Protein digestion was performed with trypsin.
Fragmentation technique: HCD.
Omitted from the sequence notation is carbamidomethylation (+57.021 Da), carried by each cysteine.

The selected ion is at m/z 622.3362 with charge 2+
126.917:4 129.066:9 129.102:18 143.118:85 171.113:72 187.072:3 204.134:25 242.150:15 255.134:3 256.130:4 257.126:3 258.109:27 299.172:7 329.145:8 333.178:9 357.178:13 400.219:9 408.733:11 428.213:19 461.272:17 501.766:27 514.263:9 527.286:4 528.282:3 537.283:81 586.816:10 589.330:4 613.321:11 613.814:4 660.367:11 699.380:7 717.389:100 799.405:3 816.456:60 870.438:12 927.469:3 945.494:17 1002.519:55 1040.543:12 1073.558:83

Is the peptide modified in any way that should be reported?
Modifications to report: none.

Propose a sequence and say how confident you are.
- AVAGEVGAQKEGK	confident

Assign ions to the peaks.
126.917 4 n/a
129.066 9 internal AG
129.102 18 y1-18
143.118 85 a2
171.113 72 b2
187.072 3 internal GE
204.134 25 y2
242.150 15 b3
255.134 3 n/a
256.130 4 n/a
257.126 3 internal GAQ
258.109 27 internal AGE
299.172 7 b4
329.145 8 n/a
333.178 9 y3
357.178 13 internal VAGE
400.219 9 y8-17^2
408.733 11 y8^2
428.213 19 b5
461.272 17 y4
501.766 27 y10^2
514.263 9 n/a
527.286 4 b6
528.282 3 y11-18^2
537.283 81 y11^2
586.816 10 y12^2
589.330 4 y5
613.321 11 n/a
613.814 4 n/a
660.367 11 y6
699.380 7 y7-18
717.389 100 y7
799.405 3 n/a
816.456 60 y8
870.438 12 n/a
927.469 3 n/a
945.494 17 y9
1002.519 55 y10
1040.543 12 b11
1073.558 83 y11

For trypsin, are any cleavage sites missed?
The number of missed sites is 1: after K10.